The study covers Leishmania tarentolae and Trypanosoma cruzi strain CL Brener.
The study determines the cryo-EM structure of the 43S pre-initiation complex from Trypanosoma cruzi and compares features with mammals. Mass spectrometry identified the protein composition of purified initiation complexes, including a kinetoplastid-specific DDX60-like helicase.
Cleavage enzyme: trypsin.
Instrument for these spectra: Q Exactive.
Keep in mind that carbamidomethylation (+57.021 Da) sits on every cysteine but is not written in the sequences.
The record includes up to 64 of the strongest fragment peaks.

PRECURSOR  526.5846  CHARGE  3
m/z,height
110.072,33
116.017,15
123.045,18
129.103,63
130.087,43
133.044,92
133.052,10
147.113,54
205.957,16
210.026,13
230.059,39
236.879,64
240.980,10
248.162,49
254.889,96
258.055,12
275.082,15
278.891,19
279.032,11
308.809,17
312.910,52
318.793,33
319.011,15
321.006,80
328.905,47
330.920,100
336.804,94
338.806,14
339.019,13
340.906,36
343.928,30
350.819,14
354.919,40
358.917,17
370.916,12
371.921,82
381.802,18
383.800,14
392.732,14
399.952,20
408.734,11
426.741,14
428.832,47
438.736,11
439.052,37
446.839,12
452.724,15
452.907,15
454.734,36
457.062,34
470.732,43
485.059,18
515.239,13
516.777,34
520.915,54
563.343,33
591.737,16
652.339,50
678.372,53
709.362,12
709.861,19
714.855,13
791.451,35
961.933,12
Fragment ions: y1 147.113, y2 248.162, y5 563.343, y6 678.372, y7 791.451, y11^2 652.339, y12^2 709.362, b2 275.082, y1-H2O 129.103, y1-NH3 130.087, b2-NH3 258.055, a1 133.044, precursor-NH3^3 520.915, Imm-H 110.072, y12^2+i 709.861
Best candidate: CNSCHKIDTTLTK
Assignment confidence: 0.99
Calculated mass: 1576.7338 Da; Mass error: -1.1 ppm; Cleavages seen: 7 of 12; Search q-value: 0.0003; Order not shown by the fragments: S3-K6, T9-L11